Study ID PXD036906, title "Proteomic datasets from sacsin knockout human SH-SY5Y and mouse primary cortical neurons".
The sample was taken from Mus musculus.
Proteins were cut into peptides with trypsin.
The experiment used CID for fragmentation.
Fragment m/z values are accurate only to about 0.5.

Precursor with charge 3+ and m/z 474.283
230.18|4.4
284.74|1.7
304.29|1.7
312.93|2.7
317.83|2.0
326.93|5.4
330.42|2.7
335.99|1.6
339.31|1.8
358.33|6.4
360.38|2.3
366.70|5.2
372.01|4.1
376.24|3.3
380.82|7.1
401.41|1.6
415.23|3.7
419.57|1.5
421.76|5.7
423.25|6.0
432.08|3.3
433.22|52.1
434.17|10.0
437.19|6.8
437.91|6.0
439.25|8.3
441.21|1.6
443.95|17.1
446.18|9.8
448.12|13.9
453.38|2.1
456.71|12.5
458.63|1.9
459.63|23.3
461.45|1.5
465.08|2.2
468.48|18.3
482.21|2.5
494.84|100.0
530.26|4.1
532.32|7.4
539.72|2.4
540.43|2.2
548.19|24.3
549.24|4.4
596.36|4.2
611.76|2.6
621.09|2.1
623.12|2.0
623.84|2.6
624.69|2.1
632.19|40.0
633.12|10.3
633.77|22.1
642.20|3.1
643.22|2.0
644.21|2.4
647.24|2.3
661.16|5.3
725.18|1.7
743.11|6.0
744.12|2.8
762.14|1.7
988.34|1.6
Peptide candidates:
1. (tmt)-RLC(cam)TLDGK(tmt) [0.99]
Molecular formula: C55[13C]8H111N15[15N]2O17S
Explained intensity: 46%
Bond coverage: 4 of 7
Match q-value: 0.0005
Protein's organism: Mus musculus
Measured neutral mass: 1419.827 Da
Stretches of unproven order: R1-T4
Ions assigned:
  376.24 y1
  380.82 b4++
  415.23 y2-H2O
  433.22 y2
  434.17 y2 isotope
  437.19 b5++
  468.48 parent-H2O+++
  482.21 b2-NH3
  494.84 b6++
  530.26 y3-H2O
  548.19 y3
  549.24 y3 isotope
  661.16 y4